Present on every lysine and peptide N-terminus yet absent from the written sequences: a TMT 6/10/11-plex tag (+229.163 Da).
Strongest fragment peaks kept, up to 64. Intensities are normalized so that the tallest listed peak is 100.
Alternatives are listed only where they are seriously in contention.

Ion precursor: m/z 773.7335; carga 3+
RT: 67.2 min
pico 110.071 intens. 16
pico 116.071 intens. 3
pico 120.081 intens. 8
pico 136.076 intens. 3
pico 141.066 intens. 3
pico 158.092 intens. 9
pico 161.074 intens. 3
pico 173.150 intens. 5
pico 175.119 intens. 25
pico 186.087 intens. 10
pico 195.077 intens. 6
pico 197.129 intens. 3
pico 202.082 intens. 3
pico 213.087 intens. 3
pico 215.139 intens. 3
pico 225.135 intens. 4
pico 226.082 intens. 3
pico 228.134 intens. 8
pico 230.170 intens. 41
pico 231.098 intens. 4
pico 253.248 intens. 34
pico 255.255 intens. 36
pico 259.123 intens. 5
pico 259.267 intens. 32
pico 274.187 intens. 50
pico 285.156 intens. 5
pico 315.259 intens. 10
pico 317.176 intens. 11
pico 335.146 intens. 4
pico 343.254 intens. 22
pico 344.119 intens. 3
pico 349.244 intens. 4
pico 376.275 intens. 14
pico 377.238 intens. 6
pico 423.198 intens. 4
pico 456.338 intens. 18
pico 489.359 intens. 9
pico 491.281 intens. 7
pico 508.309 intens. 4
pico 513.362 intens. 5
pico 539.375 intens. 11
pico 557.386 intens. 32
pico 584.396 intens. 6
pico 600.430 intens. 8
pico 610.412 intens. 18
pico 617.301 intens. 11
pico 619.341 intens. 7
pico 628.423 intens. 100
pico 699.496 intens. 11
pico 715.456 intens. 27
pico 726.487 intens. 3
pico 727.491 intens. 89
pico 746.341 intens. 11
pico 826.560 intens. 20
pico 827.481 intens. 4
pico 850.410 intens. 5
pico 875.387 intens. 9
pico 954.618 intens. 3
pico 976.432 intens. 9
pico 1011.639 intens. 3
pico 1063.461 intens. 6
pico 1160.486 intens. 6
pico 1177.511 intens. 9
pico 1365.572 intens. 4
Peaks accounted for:
  175.119 y1 +R
  274.187 y2 +V
  617.301 y5 +NND
  746.341 y6 +E
  875.387 y7 +E
  976.432 y8 +T
  1063.461 y9 +S
  1177.511 y10 +N
  1365.572 y12 +GM
  343.254 b1 +I
  456.338 b2 +L
  557.386 b3 +T
  628.423 b4 +A
  727.491 b5 +V
  826.560 b6 +V
  954.618 b7 +Q
  1011.639 b8 +G
  158.092 y1-NH3
  1160.486 y10-NH3
  539.375 b3-H2O
  610.412 b4-H2O
  315.259 a1
  600.430 a4
  699.496 a5
  186.087 internal-QG
  197.129 internal-LT-H2O
  202.082 internal-NS
  213.087 internal-TE-H2O
  215.139 internal-LT
  228.134 internal-VQ
  231.098 internal-TE
  285.156 internal-VQG
  344.119 internal-NND
  230.170 intact tag
Peptide call: ILTAVVQGMNSTEENNDVR
Match probability: 0.99
Could also be: n/a
Monoisotopic mass: 2318.1739 Da
Precursor mass error: +2.0 ppm
Explained intensity: 67%
Backbone bonds with an ion: 16 of 18
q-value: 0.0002
Protein match: Importin subunit beta-1 (KIW84_070679, A0A9D4ZUS0)
Taxon: Pisum sativum
Residues the ladder does not order: N15-D17

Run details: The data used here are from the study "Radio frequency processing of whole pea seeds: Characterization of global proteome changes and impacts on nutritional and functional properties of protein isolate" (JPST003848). The sample originates from Lathyrus oleraceus subsp. oleraceus. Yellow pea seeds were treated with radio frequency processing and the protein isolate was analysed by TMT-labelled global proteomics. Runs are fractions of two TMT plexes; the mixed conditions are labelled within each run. Protein cleavage by trypsin. The mass spectrometer used for acquisition was Q Exactive.